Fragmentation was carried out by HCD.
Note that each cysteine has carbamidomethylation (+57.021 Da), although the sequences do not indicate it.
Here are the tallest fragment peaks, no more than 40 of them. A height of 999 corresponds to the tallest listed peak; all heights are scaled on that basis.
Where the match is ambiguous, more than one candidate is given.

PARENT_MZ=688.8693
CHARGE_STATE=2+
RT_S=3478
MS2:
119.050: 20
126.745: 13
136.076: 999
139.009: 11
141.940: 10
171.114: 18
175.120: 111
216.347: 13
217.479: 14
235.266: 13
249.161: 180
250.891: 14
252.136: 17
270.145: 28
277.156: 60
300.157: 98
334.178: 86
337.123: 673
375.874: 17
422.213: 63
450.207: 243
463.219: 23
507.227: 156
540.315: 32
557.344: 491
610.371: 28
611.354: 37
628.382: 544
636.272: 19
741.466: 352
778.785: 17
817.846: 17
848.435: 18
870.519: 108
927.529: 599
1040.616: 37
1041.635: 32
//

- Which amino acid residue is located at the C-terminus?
  Residue: arginine (R).

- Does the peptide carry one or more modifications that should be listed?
  Yes. On the peptide: acetylation on the N-terminus.

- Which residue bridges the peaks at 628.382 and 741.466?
  Gap 113.084: leucine or isoleucine (L/I), residue mass 113.084.

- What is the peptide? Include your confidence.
  [+42.0106]-MYIGEIAPTALR - 0.99

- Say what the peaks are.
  {"Imm-Y": 136.076, "internal IG": 171.114, "y1": 175.120, "internal YI-CO": 249.161, "internal APT-H2O": 252.136, "internal APT": 270.145, "internal YI": 277.156, "internal IGE": 300.157, "internal YIG": 334.178, "b2": 337.123, "a3": 422.213, "b3": 450.207, "internal YIGE": 463.219, "b4": 507.227, "y5-NH3": 540.315, "y5": 557.344, "y6-H2O": 610.371, "y6-NH3": 611.354, "y6": 628.382, "b5": 636.272, "y7": 741.466, "y9": 927.529, "y10": 1040.616}